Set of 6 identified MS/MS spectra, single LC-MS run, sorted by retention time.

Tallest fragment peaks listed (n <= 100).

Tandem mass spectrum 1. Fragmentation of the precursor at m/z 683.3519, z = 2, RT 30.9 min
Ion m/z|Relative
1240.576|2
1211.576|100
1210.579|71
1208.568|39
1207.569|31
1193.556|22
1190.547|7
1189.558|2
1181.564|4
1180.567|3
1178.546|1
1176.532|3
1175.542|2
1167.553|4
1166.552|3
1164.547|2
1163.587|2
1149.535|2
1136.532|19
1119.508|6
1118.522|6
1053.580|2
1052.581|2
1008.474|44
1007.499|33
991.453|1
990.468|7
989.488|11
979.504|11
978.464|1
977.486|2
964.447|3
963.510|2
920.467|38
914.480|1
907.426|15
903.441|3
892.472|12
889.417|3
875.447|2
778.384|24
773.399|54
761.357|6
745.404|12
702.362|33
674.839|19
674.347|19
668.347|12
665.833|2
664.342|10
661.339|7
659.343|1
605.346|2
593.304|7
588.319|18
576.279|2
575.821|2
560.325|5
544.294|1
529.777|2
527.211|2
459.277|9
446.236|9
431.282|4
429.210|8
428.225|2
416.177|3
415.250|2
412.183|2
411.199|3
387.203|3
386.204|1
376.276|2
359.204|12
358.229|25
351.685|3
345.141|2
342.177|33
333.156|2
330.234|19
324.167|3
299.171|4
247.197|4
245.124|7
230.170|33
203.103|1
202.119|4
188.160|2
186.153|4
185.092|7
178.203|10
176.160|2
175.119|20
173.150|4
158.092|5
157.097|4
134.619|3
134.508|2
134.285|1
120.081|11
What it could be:
- (tmt)-QTENAFSPSR, 99%
Modifications: a TMT 6/10/11-plex tag on the N-terminus | Share of listed intensity explained: 58% | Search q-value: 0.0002 | Organism: Mus musculus | Order not shown by the fragments: P8-S9
Marked peaks: 773.40 is b5, 1008.47 is y9, 920.47 is b6, 230.17 is whole tag, 1007.50 is b7, 342.18 is y3-NH3, 702.36 is b4, 358.23 is b1, 778.38 is y7, 175.12 is y1, 330.23 is a1, 674.35 is prec-H2O^2, 674.84 is prec-NH3^2, 588.32 is b3, 907.43 is y8, 359.20 is y3, 745.40 is a5, 892.47 is a6, 989.49 is b7-H2O, 979.50 is a7, 120.08 is imm F, 664.34 is y6, 459.28 is b2, 446.24 is y4, 429.21 is y4-NH3, 245.12 is y2-NH3, 185.09 is int. SP, 990.47 is b7-NH3, 593.30 is y5, 761.36 is y7-NH3, 158.09 is y1-NH3, 560.33 is a3, 157.10 is int. SP-CO, 431.28 is a2, 889.42 is y8-H2O, 416.18 is int. TENA, 903.44 is b6-NH3, 345.14 is int. TEN, 333.16 is int. NAF, 428.23 is y4-H2O, 576.28 is y5-NH3, 991.45 is y9-NH3

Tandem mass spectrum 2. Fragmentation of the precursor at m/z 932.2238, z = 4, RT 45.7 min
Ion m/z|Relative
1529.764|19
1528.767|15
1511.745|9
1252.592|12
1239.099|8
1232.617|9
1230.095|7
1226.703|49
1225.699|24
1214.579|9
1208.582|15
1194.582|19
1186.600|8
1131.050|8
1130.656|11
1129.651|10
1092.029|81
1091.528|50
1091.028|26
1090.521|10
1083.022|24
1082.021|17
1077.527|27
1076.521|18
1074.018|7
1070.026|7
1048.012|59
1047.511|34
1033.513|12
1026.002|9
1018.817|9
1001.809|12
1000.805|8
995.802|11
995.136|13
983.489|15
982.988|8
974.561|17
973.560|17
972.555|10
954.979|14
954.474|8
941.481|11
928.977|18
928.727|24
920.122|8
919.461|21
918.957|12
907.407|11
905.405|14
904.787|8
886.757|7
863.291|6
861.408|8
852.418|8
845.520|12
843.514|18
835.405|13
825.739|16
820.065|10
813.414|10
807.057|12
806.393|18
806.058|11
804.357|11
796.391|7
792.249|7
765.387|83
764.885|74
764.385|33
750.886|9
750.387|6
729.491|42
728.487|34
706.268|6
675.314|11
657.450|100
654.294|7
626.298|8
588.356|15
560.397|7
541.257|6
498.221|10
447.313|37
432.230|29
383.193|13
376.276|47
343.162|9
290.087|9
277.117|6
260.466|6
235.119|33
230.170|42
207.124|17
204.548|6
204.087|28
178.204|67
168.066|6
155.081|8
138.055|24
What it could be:
- (tmt)-SDNEETLGRPAQPPNAGESPHSPGVEDAPIAK(tmt), 90%
Modifications: a TMT 6/10/11-plex tag on the N-terminus and a TMT 6/10/11-plex tag on K32 | Share of listed intensity explained: 25% | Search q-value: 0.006 | Organism: Mus musculus | Order not shown by the fragments: S1-D2, N3-E4, L7-Q12, P13-S19, P20-S22, P23-V25
Marked peaks: 657.45 is y4, 376.28 is y1, 230.17 is whole tag, 447.31 is y2, 728.49 is y5, 764.39 is b12^2, 432.23 is b2, 1225.70 is y10, 843.51 is y6, 1082.02 is b19-NH3^2, 905.41 is b6, 383.19 is int. PGVE, 675.31 is b4, 804.36 is b5, 972.56 is y7, 498.22 is int. PGVED, 1090.52 is b19^2, 1214.58 is b9-NH3, 560.40 is y3

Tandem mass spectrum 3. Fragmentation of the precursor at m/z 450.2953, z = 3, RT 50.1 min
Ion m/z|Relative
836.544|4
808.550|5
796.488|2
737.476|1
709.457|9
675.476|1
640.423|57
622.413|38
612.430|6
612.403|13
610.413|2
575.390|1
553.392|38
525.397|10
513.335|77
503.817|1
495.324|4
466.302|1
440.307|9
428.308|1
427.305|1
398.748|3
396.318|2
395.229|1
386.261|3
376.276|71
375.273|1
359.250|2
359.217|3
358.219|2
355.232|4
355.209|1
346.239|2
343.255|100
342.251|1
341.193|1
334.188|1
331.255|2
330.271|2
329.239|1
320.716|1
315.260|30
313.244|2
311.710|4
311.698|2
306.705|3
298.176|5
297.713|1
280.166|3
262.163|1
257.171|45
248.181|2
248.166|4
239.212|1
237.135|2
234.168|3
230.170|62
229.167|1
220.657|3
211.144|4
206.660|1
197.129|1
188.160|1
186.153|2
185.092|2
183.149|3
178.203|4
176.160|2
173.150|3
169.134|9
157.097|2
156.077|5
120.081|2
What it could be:
- (tmt)-IPLSPVHK(tmt), 99%
Modifications: a TMT 6/10/11-plex tag on the N-terminus and a TMT 6/10/11-plex tag on K8 | Share of listed intensity explained: 89% | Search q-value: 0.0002 | Organism: Mus musculus | Order not shown by the fragments: none
Marked peaks: 343.26 is b1, 513.34 is y2, 376.28 is y1, 230.17 is whole tag, 640.42 is b4, 257.17 is y2^2, 553.39 is b3, 622.41 is b4-H2O, 315.26 is a1, 612.40 is y3, 525.40 is a3, 440.31 is b2, 709.46 is y4, 169.13 is int. PV-CO, 612.43 is a4, 298.18 is int. PLS, 808.55 is a6, 836.54 is b6, 355.23 is y4^2, 495.32 is y2-H2O, 211.14 is int. PL, 183.15 is int. PL-CO, 306.71 is y3^2, 398.75 is y5^2, 280.17 is int. PLS-H2O, 796.49 is y5, 157.10 is int. SP-CO, 185.09 is int. SP, 359.25 is y1-NH3, 237.14 is int. VH, 334.19 is int. PVH, 197.13 is int. PV, 737.48 is b5, 503.82 is y7^2, 395.23 is int. PLSP

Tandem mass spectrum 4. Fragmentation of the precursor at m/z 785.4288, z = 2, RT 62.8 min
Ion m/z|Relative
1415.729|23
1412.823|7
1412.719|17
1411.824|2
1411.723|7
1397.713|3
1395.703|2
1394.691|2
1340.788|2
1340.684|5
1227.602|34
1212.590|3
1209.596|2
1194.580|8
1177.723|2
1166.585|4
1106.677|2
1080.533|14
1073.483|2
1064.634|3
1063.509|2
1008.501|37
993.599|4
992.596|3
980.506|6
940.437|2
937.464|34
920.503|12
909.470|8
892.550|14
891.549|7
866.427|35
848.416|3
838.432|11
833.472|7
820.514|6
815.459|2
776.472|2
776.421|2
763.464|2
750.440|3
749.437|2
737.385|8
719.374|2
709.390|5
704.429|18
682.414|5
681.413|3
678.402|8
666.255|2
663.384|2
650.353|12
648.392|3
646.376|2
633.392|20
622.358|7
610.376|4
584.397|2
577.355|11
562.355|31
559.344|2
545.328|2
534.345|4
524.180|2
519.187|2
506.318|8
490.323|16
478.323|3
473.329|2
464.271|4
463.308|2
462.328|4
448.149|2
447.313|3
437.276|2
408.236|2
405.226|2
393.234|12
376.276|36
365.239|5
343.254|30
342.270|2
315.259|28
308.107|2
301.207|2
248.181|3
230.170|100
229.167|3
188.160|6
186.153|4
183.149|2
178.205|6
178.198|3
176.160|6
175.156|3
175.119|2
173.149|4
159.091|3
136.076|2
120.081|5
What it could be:
- (tmt)-IFC(cam)SEAAWK(tmt), 99%
Modifications: a TMT 6/10/11-plex tag on the N-terminus, carbamidomethylation on C3 and a TMT 6/10/11-plex tag on K9 | Share of listed intensity explained: 68% | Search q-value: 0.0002 | Organism: Mus musculus | Order not shown by the fragments: none
Marked peaks: 230.17 is whole tag, 1008.50 is b7, 376.28 is y1, 866.43 is b5, 1227.60 is y8, 937.46 is b6, 562.36 is y2, 343.25 is b1, 315.26 is a1, 633.39 is y3, 704.43 is y4, 490.32 is b2, 1080.53 is y7, 650.35 is b3, 920.50 is y6, 838.43 is a5, 737.39 is b4, 909.47 is a6, 1194.58 is b8, 622.36 is a3, 833.47 is y5, 980.51 is a7, 709.39 is a4, 120.08 is imm F, 462.33 is a2, 1166.59 is a8, 159.09 is imm W, 848.42 is b5-H2O, 448.15 is int. C(cam)SEA, 308.11 is int. FC(cam), 524.18 is int. FC(cam)SE, 408.24 is y5-H2O^2, 815.46 is y5-H2O, 776.42 is prec-H2O^2, 1209.60 is y8-H2O, 545.33 is y2-NH3, 1063.51 is y7-NH3, 719.37 is b4-H2O

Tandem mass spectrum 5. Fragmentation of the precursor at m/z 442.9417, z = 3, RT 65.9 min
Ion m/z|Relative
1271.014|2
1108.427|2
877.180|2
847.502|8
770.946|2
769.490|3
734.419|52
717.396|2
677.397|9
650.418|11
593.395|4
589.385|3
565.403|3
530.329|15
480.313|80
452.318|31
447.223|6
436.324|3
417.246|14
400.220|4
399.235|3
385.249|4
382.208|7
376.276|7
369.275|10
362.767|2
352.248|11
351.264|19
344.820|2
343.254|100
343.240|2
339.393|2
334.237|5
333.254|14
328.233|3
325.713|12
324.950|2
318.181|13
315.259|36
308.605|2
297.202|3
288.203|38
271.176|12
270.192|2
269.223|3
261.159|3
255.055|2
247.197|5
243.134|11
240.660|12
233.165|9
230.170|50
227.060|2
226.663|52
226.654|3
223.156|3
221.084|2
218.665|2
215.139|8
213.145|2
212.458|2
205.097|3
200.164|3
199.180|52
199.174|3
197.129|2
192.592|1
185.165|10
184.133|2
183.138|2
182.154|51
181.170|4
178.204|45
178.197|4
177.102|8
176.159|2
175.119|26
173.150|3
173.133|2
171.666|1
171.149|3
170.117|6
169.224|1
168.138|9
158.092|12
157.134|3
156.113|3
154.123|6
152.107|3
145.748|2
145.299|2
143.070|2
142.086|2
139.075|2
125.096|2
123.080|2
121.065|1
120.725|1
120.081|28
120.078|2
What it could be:
- (tmt)-LHLGFIEIR, 99%
Modifications: a TMT 6/10/11-plex tag on the N-terminus | Share of listed intensity explained: 60% | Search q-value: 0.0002 | Organism: Mus musculus | Order not shown by the fragments: none
Marked peaks: 343.25 is b1, 480.31 is b2, 734.42 is y6, 230.17 is whole tag, 288.20 is y2, 315.26 is a1, 452.32 is a2, 120.08 is imm F, 175.12 is y1, 530.33 is y4, 417.25 is y3, 318.18 is int. LGF, 325.71 is b4^2, 240.66 is b2^2, 158.09 is y1-NH3, 271.18 is y2-NH3, 243.13 is int. IE, 650.42 is b4, 677.40 is y5, 233.17 is int. FI-CO, 215.14 is int. IE-CO, 847.50 is y7, 177.10 is int. GF-CO, 447.22 is int. GFIE, 593.40 is b3, 400.22 is y3-NH3, 399.24 is y3-H2O, 297.20 is b3^2, 205.10 is int. GF, 261.16 is int. FI, 565.40 is a3, 717.40 is y6-NH3, 270.19 is y2-H2O

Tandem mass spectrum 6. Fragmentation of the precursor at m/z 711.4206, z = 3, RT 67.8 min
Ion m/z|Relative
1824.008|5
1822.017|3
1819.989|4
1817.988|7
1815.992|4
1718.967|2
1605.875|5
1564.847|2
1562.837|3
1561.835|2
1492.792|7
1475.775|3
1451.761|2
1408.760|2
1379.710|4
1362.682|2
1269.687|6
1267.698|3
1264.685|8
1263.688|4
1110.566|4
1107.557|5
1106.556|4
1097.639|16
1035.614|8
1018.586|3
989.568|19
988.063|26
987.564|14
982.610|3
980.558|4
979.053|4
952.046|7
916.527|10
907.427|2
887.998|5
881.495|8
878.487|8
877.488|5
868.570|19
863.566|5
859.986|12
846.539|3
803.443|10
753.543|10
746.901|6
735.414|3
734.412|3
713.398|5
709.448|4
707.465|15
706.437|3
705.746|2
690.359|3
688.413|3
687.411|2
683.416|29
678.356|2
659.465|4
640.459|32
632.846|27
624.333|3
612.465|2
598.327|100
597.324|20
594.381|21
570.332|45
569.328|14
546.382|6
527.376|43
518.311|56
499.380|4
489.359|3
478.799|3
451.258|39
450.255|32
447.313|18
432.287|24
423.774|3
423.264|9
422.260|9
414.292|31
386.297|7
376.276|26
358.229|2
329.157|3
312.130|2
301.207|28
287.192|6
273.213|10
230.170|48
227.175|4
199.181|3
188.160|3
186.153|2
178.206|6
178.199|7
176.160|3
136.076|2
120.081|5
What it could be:
- (tmt)-AILILDNDGDRLFAK(tmt), 99%
Modifications: a TMT 6/10/11-plex tag on the N-terminus and a TMT 6/10/11-plex tag on K15 | Share of listed intensity explained: 52% | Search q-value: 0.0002 | Organism: Mus musculus | Order not shown by the fragments: G9-D10
Marked peaks: 518.31 is y7^2, 230.17 is whole tag, 527.38 is b3, 640.46 is b4, 414.29 is b2, 301.21 is b1, 632.85 is y9^2, 376.28 is y1, 432.29 is y5^2, 594.38 is y3, 868.57 is b6, 447.31 is y2, 1097.64 is b8, 707.47 is y4, 859.99 is y13^2, 916.53 is y14^2, 753.54 is b5, 273.21 is a1, 803.44 is y12^2, 1035.61 is y7, 1264.69 is y9, 386.30 is a2, 1492.79 is y11, 746.90 is y11^2, 1269.69 is b10, 1605.88 is y12, 120.08 is imm F, 863.57 is y5, 713.40 is b11^2, 227.18 is int. IL, 1379.71 is y10, 499.38 is a3, 846.54 is y5-NH3, 199.18 is int. IL-CO, 982.61 is b7, 690.36 is y10^2, 1475.78 is y11-NH3, 1018.59 is y7-NH3, 423.77 is y5-NH3^2, 329.16 is int. GDR, 624.33 is y9-NH3^2, 705.75 is prec-NH3^3, 612.47 is a4, 1718.97 is y13, 1362.68 is y10-NH3, 1408.76 is b11-NH3

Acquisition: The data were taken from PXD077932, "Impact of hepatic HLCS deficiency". Sample from Mus musculus. Conditions of this sample: run type: fraction series; material: liver; genotype: Hlcs floxed; time: 24 h fasted; tmt mix: eGFP-injected control and iCre-injected Hlcs liver knockout; fraction: 12. Proteins were digested with trypsin. Mass spectrometer: Orbitrap Fusion Lumos. Fragmentation method: HCD.